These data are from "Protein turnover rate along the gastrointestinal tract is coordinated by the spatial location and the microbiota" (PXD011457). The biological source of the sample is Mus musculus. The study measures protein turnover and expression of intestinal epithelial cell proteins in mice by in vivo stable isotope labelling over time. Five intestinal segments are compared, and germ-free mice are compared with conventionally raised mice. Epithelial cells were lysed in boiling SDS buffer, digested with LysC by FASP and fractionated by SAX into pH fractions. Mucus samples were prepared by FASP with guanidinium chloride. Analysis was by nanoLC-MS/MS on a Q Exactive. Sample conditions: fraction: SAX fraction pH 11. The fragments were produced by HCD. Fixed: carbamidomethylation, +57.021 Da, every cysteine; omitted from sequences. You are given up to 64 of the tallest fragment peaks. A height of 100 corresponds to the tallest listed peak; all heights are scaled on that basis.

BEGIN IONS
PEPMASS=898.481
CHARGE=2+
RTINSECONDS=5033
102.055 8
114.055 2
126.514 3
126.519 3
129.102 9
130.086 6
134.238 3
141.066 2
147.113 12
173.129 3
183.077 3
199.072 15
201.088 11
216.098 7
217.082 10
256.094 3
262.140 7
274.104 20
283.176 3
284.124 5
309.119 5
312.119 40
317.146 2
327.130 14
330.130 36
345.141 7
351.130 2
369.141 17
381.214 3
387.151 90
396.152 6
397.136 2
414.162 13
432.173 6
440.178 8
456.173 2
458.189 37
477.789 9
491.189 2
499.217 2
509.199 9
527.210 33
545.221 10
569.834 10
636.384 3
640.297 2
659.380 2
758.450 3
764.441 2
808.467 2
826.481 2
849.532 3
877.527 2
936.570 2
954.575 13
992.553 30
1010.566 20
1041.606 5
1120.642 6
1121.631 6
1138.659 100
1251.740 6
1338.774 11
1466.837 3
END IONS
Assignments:
imm(E) 102.055
b1 114.055
y1-H2O 129.102
y1-NH3 130.086
y1 147.113
b2-H2O 183.077
int SE-H2O 199.072
b2 201.088
int GAS 216.098
int SE 217.082
int SEG-H2O 256.094
y2 262.140
int SEG 274.104
b3-H2O 312.119
b3 330.130
int SEGA 345.141
b4-H2O 369.141
int PSPV 381.214
b4 387.151
b5-H2O 440.178
b5 458.189
y8++ 477.789
b6-H2O 527.210
b6 545.221
y10++ 569.834
int PSPVVR 636.384
b7-H2O 640.297
y5 659.380
y6 758.450
y8-H2O 936.570
y8 954.575
y9 1041.606
y10-H2O 1120.642
y10-NH3 1121.631
y10 1138.659
y11 1251.740
y12 1338.774
y14 1466.837
Top hit: (ac)-ASEGASIPSPVVRQIDK
P(correct): 99%
Monoisotopic mass: 1794.9476 Da | Share of listed intensity explained: 80% | Bonds covered: 13 of 16 | Observed mass: 1794.947 Da | Residues the ladder does not order: P10-V11, R13-I15